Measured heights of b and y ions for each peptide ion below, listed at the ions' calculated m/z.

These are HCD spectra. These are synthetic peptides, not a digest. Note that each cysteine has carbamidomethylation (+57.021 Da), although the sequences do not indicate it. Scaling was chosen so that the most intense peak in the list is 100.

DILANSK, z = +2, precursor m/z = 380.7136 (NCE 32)
147.113; 14 = y1
229.118; 20 = b2
234.145; 38 = y2
348.188; 38 = y3
419.225; 54 = y4
532.309; 100 = y5

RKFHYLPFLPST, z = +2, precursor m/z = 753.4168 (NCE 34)
120.066; 2 = y1
207.098; 20 = y2
285.203; 2 = b2
304.150; 100 = y3
417.234; 9 = y4
423.243; 26 = b6^2
432.272; 2 = b3
471.769; 17 = b7^2
545.303; 36 = b8^2
569.331; 8 = b4
601.845; 13 = b9^2
650.372; 2 = b10^2
661.356; 3 = y6
732.394; 11 = b5
845.478; 35 = b6
942.531; 4 = b7
1089.599; 21 = b8
1202.683; 38 = b9

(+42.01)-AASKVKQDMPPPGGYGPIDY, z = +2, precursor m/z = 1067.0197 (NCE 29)
185.092; 4 = b2
272.124; 7 = b3
297.108; 3 = y2
400.219; 10 = b4
410.192; 1 = y3
499.287; 24 = b5
507.245; 23 = y4
564.266; 22 = y5
627.382; 6 = b6
727.330; 5 = y6
755.441; 6 = b7
784.351; 4 = y7
785.390; 5 = b15^2
813.901; 4 = b16^2
841.373; 3 = y8
862.427; 4 = b17^2
870.468; 19 = b8
918.969; 8 = b18^2
931.461; 2 = y17^2
938.425; 26 = y9
974.977; 3 = y18^2
976.483; 25 = b19^2
1001.508; 80 = b9
1010.496; 4 = y19^2
1035.478; 52 = y10
1098.561; 21 = b10
1132.531; 100 = y11
1195.614; 9 = b11
1263.571; 6 = y12
1349.688; 6 = b13
1406.710; 5 = b14
1569.773; 11 = b15
1626.794; 7 = b16
1634.752; 4 = y15
1733.820; 1 = y16

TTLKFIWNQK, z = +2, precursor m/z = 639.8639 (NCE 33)
147.113; 23 = y1
203.103; 37 = b2
275.171; 13 = y2
316.187; 4 = b3
389.214; 28 = y3
444.282; 8 = b4
482.274; 24 = y7^2
502.782; 3 = b8^2
538.816; 26 = y8^2
566.811; 1 = b9^2
575.294; 49 = y4
589.340; 12 = y9^2
591.350; 23 = b5
688.378; 42 = y5
704.434; 20 = b6
835.446; 100 = y6
890.513; 10 = b7
963.541; 42 = y7
1004.556; 6 = b8
1076.625; 24 = y8
1132.615; 4 = b9

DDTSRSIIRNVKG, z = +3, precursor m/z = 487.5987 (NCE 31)
204.134; 20 = y2
231.061; 36 = b2
303.203; 2 = y3
331.641; 3 = b6^2
332.109; 3 = b3
343.719; 2 = y6^2
417.246; 2 = y4
521.828; 3 = y9^2
522.775; 14 = b9^2
565.344; 18 = y10^2
573.347; 6 = y5
575.242; 3 = b5
579.797; 79 = b10^2
629.331; 100 = b11^2
662.274; 14 = b6
673.381; 18 = y12^2
686.431; 9 = y6
693.378; 12 = b12^2
775.358; 8 = b7

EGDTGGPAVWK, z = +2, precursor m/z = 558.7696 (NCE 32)
147.113; 26 = y1
187.071; 6 = b2
300.679; 5 = y5^2
302.098; 6 = b3
329.190; 2 = y6^2
333.192; 100 = y2
403.146; 3 = b4
408.224; 4 = y8^2
432.261; 17 = y3
460.167; 1 = b5
503.298; 4 = y4
600.350; 27 = y5
657.372; 35 = y6
685.279; 2 = b8
714.393; 68 = y7
784.347; 1 = b9
815.441; 17 = y8
930.468; 7 = y9
987.489; 5 = y10

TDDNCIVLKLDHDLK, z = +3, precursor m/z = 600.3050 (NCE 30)
147.113; 14 = y1
217.082; 42 = b2
260.197; 41 = y2
332.109; 9 = b3
375.224; 7 = y3
434.748; 7 = y7^2
446.152; 4 = b4
491.290; 7 = y8^2
512.283; 20 = y4
540.824; 9 = y9^2
597.366; 9 = y10^2
606.182; 5 = b5
627.310; 9 = y5
677.382; 17 = y11^2
719.266; 2 = b6
734.403; 28 = y12^2
740.394; 19 = y6
770.359; 11 = b13^2
791.917; 100 = y13^2
849.430; 64 = y14^2
868.489; 16 = y7
931.419; 1 = b8
981.573; 20 = y8
1080.641; 17 = y9
1193.725; 4 = y10

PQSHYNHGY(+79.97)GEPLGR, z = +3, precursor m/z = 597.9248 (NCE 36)
175.119; 34 = y1
221.642; 3 = y4^2
226.119; 49 = b2
232.140; 22 = y2
313.151; 13 = b3
432.691; 6 = b7^2
442.277; 100 = y4
461.202; 6 = b8^2
533.229; 33 = y9^2
590.251; 11 = y10^2
628.341; 40 = y6
671.782; 19 = y11^2
675.749; 13 = b11^2
727.316; 6 = b6
740.312; 18 = y12^2
783.828; 31 = y13^2
871.371; 21 = y7
928.392; 74 = y8
1065.451; 20 = y9
1179.494; 20 = y10
1342.558; 5 = y11

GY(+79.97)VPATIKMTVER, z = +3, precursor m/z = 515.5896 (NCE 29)
175.119; 7 = y1
301.058; 72 = b2
382.210; 6 = y6^2
400.127; 15 = b3
403.230; 3 = y3
489.276; 8 = y8^2
504.278; 9 = y4
524.795; 10 = y9^2
573.321; 100 = y10^2
622.855; 26 = y11^2
635.318; 25 = y5
669.264; 3 = b6
763.413; 24 = y6
876.497; 7 = y7
977.545; 8 = y8
1048.582; 4 = y9

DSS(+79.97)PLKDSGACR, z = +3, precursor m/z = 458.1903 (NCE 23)
175.119; 4 = y1
203.066; 22 = b2
203.597; 2 = y3^2
232.108; 6 = y4^2
275.624; 5 = y5^2
333.137; 4 = y6^2
354.652; 2 = b6^2
370.065; 10 = b3
397.185; 15 = y7^2
406.187; 13 = y3
412.165; 4 = b7^2
453.727; 18 = y8^2
455.681; 3 = b8^2
463.208; 35 = y4
502.253; 100 = y9^2
550.240; 14 = y5
580.201; 2 = b5
585.752; 43 = y10^2
629.268; 8 = y11^2
665.267; 13 = y6
708.296; 2 = b6
793.362; 4 = y7
823.323; 6 = b7
910.355; 1 = b8

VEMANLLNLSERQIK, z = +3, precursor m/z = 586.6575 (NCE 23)
229.118; 52 = b2
360.159; 4 = b3
431.196; 2 = b4
494.283; 2 = y8^2
550.825; 7 = y9^2
607.367; 4 = y10^2
664.388; 13 = y11^2
699.907; 25 = y12^2
765.427; 100 = y13^2
829.948; 21 = y14^2

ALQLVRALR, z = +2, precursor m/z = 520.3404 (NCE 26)
175.119; 100 = y1
185.128; 25 = b2
313.187; 35 = b3
359.240; 8 = y3
426.271; 9 = b4
428.280; 19 = y7^2
484.822; 10 = y8^2
614.410; 7 = y5
681.441; 8 = b6
752.478; 7 = b7
855.552; 8 = y7
865.562; 89 = b8